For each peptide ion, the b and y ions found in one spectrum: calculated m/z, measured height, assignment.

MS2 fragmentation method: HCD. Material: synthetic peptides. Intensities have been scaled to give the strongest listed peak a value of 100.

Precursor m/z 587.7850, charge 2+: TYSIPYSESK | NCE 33
147.113, 1 <y1>
234.145, 6 <y2>
265.118, 26 <b2>
352.150, 16 <b3>
355.671, 6 <y6²⁺>
363.187, 3 <y3>
450.219, 14 <y4>
613.283, 5 <y5>
710.336, 100 <y6>
823.420, 7 <y7>
910.452, 34 <y8>
1073.515, 1 <y9>

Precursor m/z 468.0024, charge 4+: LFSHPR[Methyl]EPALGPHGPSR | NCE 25
261.160, 6 <b2>
325.672, 2 <y6²⁺>
354.183, 4 <y7²⁺>
359.204, 2 <y3>
410.725, 2 <y8²⁺>
416.225, 7 <y4>
462.253, 21 <y13³⁺>
485.251, 3 <b4>
494.770, 3 <y10²⁺>
507.939, 15 <y14³⁺>
536.950, 100 <y15³⁺>
553.284, 2 <y5>
585.973, 70 <y16³⁺>
610.333, 4 <b11²⁺>
658.859, 2 <b12²⁺>
692.876, 11 <y13²⁺>
707.358, 3 <y7>

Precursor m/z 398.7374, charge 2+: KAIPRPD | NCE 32
200.139, 6 <b2>
231.098, 10 <y2>
313.223, 6 <b3>
387.199, 3 <y3>
484.251, 95 <y4>
597.336, 45 <y5>
668.373, 100 <y6>